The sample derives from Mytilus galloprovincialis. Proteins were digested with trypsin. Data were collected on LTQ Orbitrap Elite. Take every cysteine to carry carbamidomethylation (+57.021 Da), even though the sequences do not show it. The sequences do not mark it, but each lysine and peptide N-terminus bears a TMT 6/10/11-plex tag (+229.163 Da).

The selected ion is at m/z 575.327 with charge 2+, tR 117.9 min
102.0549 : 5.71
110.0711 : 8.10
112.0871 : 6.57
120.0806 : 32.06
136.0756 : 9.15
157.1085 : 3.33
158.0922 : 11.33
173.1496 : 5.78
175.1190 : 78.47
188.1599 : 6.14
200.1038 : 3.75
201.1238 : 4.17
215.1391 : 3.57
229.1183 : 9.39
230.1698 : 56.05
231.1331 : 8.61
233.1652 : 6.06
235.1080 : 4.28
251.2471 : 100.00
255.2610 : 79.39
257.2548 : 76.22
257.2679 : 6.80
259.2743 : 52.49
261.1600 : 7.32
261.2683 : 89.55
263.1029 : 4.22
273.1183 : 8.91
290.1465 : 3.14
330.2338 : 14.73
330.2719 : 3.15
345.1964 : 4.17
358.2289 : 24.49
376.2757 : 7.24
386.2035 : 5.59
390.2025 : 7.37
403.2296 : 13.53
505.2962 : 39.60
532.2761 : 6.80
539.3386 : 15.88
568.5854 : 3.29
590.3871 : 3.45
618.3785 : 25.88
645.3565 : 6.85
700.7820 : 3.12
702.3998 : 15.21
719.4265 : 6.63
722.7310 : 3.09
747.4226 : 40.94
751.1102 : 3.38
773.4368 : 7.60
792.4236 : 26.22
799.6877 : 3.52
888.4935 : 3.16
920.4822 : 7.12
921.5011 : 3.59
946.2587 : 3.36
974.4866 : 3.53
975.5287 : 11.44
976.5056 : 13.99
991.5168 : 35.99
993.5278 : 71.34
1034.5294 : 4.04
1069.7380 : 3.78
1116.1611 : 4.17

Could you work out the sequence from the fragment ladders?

With m/z 575.327 and charge 2+, the precursor has a neutral mass of 1148.639 Da.

Starting from water plus a proton (19.018), the y series reads from the C-terminus:
y1 175.1190: +156.1012 = R
y2 290.1465: +115.0275 = D
y3 403.2296: +113.0831 = L/I
y4 532.2761: +129.0465 = E
y5 645.3565: +113.0804 = L/I
y6 792.4236: +147.0671 = F
Remaining mass between the last y ion and MH+: 357.22 = Q with the terminal +229.16

b series | from N-terminus | start H+ (1.007):
b1 358.2289: +357.2216 = Q with the terminal +229.16
b2 505.2962: +147.0673 = F
b3 618.3785: +113.0823 = L/I
b4 747.4226: +129.0441 = E
b6 975.5287: +228.1061 = maybe D + L/I, or E + V, or M + P; order not shown
MH+ - H2O - last b ion: 156.11 = R

Calculated mass 1148.639 Da; matched peptide QFLELDR. Telling L from I takes more than these masses.

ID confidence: firm, 99%
Assignments: 175.1190 y1 | 230.1698 whole tag | 747.4226 b4 | 505.2962 b2 | 120.0806 immonium F | 792.4236 y6 | 618.3785 b3 | 358.2289 b1 | 330.2338 a1 | 403.2296 y3 | 975.5287 b6 | 158.0922 y1-NH3 | 273.1183 y2-NH3 | 390.2025 internal-FLE | 645.3565 y5 | 532.2761 y4 | 719.4265 a4 | 112.0871 immonium R-NH3 | 102.0549 immonium E | 386.2035 y3-NH3 | 590.3871 a3 | 157.1085 y1-H2O | 290.1465 y2